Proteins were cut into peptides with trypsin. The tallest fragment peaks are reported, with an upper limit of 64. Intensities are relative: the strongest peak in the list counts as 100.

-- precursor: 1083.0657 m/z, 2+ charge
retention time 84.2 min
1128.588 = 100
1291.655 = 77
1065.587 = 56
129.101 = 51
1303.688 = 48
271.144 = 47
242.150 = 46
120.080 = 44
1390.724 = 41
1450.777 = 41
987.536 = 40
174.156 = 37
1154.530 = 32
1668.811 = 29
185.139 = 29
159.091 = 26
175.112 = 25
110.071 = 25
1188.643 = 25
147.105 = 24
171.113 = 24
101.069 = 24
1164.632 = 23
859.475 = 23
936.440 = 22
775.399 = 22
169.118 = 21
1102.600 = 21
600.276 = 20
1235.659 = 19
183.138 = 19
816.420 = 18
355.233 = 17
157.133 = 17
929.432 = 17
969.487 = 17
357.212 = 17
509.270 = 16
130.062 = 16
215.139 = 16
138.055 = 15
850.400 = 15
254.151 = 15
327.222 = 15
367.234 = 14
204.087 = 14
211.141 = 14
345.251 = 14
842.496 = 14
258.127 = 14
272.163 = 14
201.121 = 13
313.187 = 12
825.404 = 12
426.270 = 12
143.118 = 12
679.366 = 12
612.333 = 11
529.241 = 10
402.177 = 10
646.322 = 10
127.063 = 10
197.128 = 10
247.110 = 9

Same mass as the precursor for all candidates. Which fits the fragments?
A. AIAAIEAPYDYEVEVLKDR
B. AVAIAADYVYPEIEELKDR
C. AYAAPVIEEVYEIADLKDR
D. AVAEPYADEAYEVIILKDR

AVAIAADYVYPEIEELKDR, listed as B. Matches among the b and y ions: 1 for A, 10 for B, 0 for C and 2 for D.

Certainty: high
Fragment assignments: 143.118: a2, 171.113: b2, 242.150: b3, 355.233: b4, 357.212: internal-LKD, 426.270: b5, 612.333: b7, 775.399: b8, 1128.588: y9, 1291.655: y10, 1390.724: y11, 1668.811: y13